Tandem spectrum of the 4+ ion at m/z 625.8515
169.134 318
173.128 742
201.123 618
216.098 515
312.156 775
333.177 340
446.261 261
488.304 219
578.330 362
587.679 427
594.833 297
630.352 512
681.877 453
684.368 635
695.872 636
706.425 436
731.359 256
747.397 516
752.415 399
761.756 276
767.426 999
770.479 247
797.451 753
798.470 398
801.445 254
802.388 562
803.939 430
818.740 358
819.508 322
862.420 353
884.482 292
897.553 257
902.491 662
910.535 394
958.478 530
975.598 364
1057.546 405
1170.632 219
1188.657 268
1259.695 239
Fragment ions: 173.13 -> a2 | 201.12 -> b2 | 333.18 -> y3 | 446.26 -> y4 | 594.83 -> y10^2 | 630.35 -> y11^2 | 684.37 -> internal PSRTEI | 695.87 -> y12^2 | 752.42 -> y13^2 | 767.43 -> y20^3 | 801.45 -> y7 | 884.48 -> b8 | 902.49 -> y8 | 1188.66 -> y10 | 1259.70 -> y11
Interpretation: VTPSRTEIIIMATK[+57.0215]TQQVLGEK - weak, 40%; or something else - weak, 60%

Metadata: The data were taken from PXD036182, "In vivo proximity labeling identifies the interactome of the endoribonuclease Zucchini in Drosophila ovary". The biological material was derived from Drosophila melanogaster. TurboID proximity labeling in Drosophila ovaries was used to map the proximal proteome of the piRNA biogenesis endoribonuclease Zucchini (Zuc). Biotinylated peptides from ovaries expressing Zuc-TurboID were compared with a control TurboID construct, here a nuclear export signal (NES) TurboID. Conditions of this sample: material: ovary; genotype: transgenic Zucchini-TurboID; treatment: bait: Zucchini-TurboID; extract: streptavidin-enriched biotinylated peptides. Digestion was done with trypsin. Instrument and fragmentation method: Orbitrap Eclipse, HCD.